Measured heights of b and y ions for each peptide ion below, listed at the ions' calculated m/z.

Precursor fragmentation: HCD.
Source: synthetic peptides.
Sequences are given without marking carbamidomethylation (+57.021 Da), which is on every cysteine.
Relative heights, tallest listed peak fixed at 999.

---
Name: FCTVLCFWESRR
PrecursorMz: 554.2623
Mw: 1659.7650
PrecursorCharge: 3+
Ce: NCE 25
mz: [308.106, 409.154, 520.740, 577.282, 626.816, 677.340, 757.356]
intensity: [140, 10, 30, 130, 160, 999, 270]
ion: ["b2+", "b3+", "y7++", "y8++", "y9++", "y10++", "y11++"]

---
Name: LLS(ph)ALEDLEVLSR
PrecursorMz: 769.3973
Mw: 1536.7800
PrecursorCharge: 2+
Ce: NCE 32
mz: [175.119, 227.175, 262.151, 375.235, 394.174, 465.211, 474.303, 537.295, 603.346, 716.430, 822.365, 831.457, 960.500, 1073.584, 1144.621, 1311.619]
intensity: [90, 160, 130, 180, 80, 30, 180, 20, 220, 310, 20, 539, 999, 509, 190, 130]
ion: ["y1+", "b2+", "y2+", "y3+", "b3+", "b4+", "y4+", "y9++", "y5+", "y6+", "b7+", "y7+", "y8+", "y9+", "y10+", "y11+"]

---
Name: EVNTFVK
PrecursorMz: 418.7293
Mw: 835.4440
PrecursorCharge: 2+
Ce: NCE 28
mz: [147.113, 229.118, 246.181, 304.674, 354.208, 393.250, 494.297, 608.340, 707.409]
intensity: [529, 70, 410, 40, 20, 440, 430, 999, 60]
ion: ["y1+", "b2+", "y2+", "y5++", "y6++", "y3+", "y4+", "y5+", "y6+"]

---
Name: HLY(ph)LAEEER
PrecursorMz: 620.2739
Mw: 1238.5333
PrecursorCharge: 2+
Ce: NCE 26
mz: [175.119, 251.150, 304.162, 433.204, 494.180, 551.744, 562.247, 607.264, 633.284, 678.301, 746.368, 807.344, 936.386, 989.398, 1065.429, 1102.482]
intensity: [310, 659, 400, 100, 190, 230, 70, 120, 130, 70, 230, 60, 250, 999, 110, 490]
ion: ["y1+", "b2+", "y2+", "y3+", "b3+", "y8++", "y4+", "b4+", "y5+", "b5+", "y6+", "b6+", "b7+", "y7+", "b8+", "y8+"]

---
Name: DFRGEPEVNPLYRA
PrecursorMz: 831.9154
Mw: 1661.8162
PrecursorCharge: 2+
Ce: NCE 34
mz: [246.156, 263.103, 409.219, 416.185, 419.204, 465.719, 476.225, 522.741, 529.785, 571.267, 605.268, 619.356, 700.868, 733.399, 774.402, 787.392, 831.363, 930.432, 961.510, 1044.474, 1058.563, 1187.605, 1244.627, 1254.611]
intensity: [50, 50, 40, 20, 110, 40, 20, 50, 30, 30, 160, 100, 40, 70, 999, 50, 90, 60, 10, 130, 240, 10, 60, 10]
ion: ["y2+", "b2+", "y3+", "b7++", "b3+", "b8++", "b4+", "b9++", "y9++", "b10++", "b5+", "y5+", "y12++", "y6+", "y13++", "b13++", "b7+", "b8+", "y8+", "b9+", "y9+", "y10+", "y11+", "b11+"]

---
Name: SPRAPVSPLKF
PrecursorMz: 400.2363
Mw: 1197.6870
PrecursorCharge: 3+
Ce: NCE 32
mz: [166.086, 171.100, 185.092, 206.619, 252.663, 255.145, 294.181, 296.179, 304.679, 341.193, 348.195, 407.265, 412.230, 453.264, 504.318, 509.283, 591.350, 608.352, 695.383]
intensity: [240, 20, 110, 110, 210, 320, 470, 40, 40, 160, 50, 100, 999, 50, 270, 40, 170, 350, 50]
ion: ["y1+", "b3++", "b2+", "b4++", "y4++", "b5++", "y2+", "y5++", "b6++", "b3+", "b7++", "y3+", "b4+", "b9++", "y4+", "b5+", "y5+", "b6+", "b7+"]

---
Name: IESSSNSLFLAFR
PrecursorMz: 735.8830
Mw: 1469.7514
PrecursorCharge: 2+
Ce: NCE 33
mz: [175.119, 243.134, 322.187, 330.166, 393.224, 506.309, 618.273, 653.377, 705.305, 766.461, 853.493, 967.536, 1054.568, 1141.600, 1228.632, 1357.675]
intensity: [240, 609, 160, 100, 300, 270, 10, 659, 30, 260, 370, 310, 340, 270, 999, 190]
ion: ["y1+", "b2+", "y2+", "b3+", "y3+", "y4+", "b6+", "y5+", "b7+", "y6+", "y7+", "y8+", "y9+", "y10+", "y11+", "y12+"]

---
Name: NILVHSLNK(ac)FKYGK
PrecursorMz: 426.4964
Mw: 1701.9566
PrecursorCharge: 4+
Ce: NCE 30
mz: [147.113, 204.134, 228.134, 321.684, 341.218, 367.198, 406.737, 421.900, 454.922, 463.758, 492.617, 495.293, 520.300, 530.312, 563.816, 632.346, 642.361, 664.378, 681.880, 812.466, 926.509, 1039.594, 1126.625]
intensity: [130, 160, 90, 40, 10, 280, 50, 999, 549, 210, 290, 160, 110, 20, 579, 569, 190, 20, 80, 50, 80, 20, 60]
ion: ["y1+", "y2+", "b2+", "y5++", "b3+", "y3+", "y6++", "y10+++", "y11+++", "y7++", "y12+++", "y4+", "y8++", "y13+++", "y9++", "y10++", "y5+", "b6+", "y11++", "y6+", "y7+", "y8+", "y9+"]

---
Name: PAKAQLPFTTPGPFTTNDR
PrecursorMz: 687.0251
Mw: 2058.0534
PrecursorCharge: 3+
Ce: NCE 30
mz: [169.097, 175.119, 297.192, 353.716, 368.229, 404.189, 425.706, 427.250, 454.217, 477.774, 496.288, 502.743, 505.237, 528.298, 553.267, 606.284, 609.372, 706.425, 725.852, 753.353, 850.405, 853.493, 907.427, 954.541, 1004.480, 1055.588, 1105.527, 1206.575, 1353.643]
intensity: [30, 80, 70, 30, 10, 20, 350, 40, 80, 30, 70, 859, 100, 40, 120, 240, 240, 20, 20, 120, 310, 60, 400, 50, 999, 200, 80, 70, 10]
ion: ["b2+", "y1+", "b3+", "b7++", "b4+", "y3+", "y7++", "b8++", "y8++", "b9++", "b5+", "y9++", "y4+", "b10++", "y10++", "y5+", "b6+", "b7+", "y13++", "y6+", "y7+", "b8+", "y8+", "b9+", "y9+", "b10+", "y10+", "y11+", "y12+"]